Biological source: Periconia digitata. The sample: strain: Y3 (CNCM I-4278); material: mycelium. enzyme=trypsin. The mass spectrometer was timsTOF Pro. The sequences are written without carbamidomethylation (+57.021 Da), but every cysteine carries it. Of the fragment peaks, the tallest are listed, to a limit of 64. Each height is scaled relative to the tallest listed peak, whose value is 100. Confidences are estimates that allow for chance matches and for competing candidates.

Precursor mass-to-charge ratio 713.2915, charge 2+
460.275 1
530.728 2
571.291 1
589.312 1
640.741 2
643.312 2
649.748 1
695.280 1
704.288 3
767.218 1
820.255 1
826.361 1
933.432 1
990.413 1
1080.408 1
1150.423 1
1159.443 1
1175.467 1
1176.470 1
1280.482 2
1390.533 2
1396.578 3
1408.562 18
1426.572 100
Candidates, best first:
* SYDAYLAELAEK + an iron(III) ion in place of three protons (+52.911 Da) (site open), 40%
What each peak is: 704.29 (parent-H2O^2), 530.73 (y9^2), 460.28 (y4), 1150.42 (b10), 1176.47 (y10 13C), 1175.47 (y10)